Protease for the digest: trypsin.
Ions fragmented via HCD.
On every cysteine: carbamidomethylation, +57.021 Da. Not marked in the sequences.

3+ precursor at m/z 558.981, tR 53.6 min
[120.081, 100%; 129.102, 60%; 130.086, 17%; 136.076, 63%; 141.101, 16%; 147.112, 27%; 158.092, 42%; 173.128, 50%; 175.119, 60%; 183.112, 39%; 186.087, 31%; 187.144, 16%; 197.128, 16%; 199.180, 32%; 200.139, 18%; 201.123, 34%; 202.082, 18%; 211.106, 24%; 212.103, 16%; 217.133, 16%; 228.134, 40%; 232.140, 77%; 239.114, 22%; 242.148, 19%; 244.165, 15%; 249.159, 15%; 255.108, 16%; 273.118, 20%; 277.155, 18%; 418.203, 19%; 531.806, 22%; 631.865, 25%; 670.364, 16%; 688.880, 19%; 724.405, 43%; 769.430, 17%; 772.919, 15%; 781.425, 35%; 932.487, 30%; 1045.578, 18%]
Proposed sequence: INANSLLYVIRGEGR
Confidence: 0.99
Runners-up: none found
Mods: none | Theoretical neutral mass: 1673.9213 Da | Explained intensity: 69% | Peptide ends: one end was not made by the enzyme | Order not shown by the fragments: S5-L6, L7-R11, G12-E13
Peak annotations: 136.076 immonium Y | 158.092 y1-NH3 | 173.128 int(SL-CO) | 175.119 y1 | 183.112 int(SL-H2O) | 186.087 int(NA) | 200.139 a2 | 201.123 int(SL) | 202.082 int(NS) | 211.106 b2-NH3 | 228.134 b2 | 232.140 y2 | 249.159 int(LY-CO) | 255.108 int(ANS-H2O) | 273.118 int(ANS) | 277.155 int(LY) | 418.203 y4 | 531.806 y9++ | 631.865 y11++ | 670.364 y6-NH3 | 688.880 y12++ | 724.405 y13++ | 769.430 y7-NH3 | 772.919 y14-NH3++ | 781.425 y14++ | 932.487 y8-NH3 | 1045.578 y9-NH3